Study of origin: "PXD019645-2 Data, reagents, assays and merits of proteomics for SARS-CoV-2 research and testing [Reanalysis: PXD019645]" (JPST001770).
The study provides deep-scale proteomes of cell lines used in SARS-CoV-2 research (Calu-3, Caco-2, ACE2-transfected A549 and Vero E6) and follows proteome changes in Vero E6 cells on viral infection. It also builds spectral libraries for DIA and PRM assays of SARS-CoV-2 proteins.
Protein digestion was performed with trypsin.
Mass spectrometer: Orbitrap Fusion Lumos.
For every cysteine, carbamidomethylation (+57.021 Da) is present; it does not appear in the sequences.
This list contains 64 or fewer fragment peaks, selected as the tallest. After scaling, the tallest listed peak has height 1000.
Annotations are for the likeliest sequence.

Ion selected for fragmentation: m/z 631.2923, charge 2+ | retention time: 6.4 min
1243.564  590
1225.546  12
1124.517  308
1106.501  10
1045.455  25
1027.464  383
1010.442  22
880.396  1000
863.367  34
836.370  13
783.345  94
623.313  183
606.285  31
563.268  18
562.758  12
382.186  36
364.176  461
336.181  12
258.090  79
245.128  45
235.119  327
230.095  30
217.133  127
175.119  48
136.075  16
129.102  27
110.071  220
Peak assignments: y1 (175.119), y5 (623.313), y6 (783.345), y7 (880.396), y8 (1027.464), y9 (1124.517), y9 2+ (562.758), b2 (235.119), b3 (382.186), y5-NH3 (606.285), y7-NH3 (863.367), y8-NH3 (1010.442), y9-H2O (1106.501), b3-H2O (364.176), PF-CO internal (217.133), PC-CO internal (230.095), PF internal (245.128), PC internal (258.090), imm. H (110.071), imm. Y (136.075)
Possible sequences:
1. HPFPCPTSYR, 99%
Elemental formula: C57H80N16O15S
Theoretical neutral mass: 1260.5710 Da
Precursor mass error: -0.7 ppm
Explained intensity: 83%
Cleavages seen: 6 of 9
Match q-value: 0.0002
Order taken from the database: P6-Y9